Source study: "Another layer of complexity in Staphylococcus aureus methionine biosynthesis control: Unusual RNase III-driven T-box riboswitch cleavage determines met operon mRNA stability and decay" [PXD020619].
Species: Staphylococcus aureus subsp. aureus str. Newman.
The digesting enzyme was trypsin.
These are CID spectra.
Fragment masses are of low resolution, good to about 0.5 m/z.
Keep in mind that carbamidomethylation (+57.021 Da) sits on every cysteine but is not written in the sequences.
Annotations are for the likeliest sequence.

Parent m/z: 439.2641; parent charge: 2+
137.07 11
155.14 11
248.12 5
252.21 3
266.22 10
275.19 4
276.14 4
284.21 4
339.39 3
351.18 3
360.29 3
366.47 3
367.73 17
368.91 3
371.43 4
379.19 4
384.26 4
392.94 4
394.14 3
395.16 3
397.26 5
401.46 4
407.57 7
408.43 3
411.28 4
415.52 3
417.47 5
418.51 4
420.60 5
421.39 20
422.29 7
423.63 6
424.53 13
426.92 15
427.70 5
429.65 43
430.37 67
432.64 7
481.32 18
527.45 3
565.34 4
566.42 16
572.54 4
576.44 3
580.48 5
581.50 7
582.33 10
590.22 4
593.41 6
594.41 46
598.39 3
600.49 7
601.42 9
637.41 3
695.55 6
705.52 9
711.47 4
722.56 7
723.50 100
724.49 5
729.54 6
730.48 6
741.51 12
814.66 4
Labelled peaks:
155.14	y1+ +K[Label:13C(6)15N(2)]
284.21	y2+ +E
397.26	y3+ +L
598.39	y5+ +SN
711.47	y6+ +I
481.32	b4+
594.41	b5+ +L
723.50	b6+ +E
137.07	y1-H2O+
266.22	y2-H2O+
576.44	b5-H2O+
705.52	b6-H2O+
252.21	a2+
566.42	a5+
430.37	parent-H2O++
724.49	b6+ 13C
Ranking:
1. R[Label:13C(6)15N(4)]ISNLEK[Label:13C(6)15N(2)] (prob. 99%)
Chemical formula: C24[13C]12H66N6[15N]6O12
Share of listed intensity explained: 50%
Cleavages seen: 5 of 6
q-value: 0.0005
Source protein: Cell cycle protein GpsB (gpsB, A6QGZ6)
Location: 103-109
Protein's organism: Staphylococcus aureus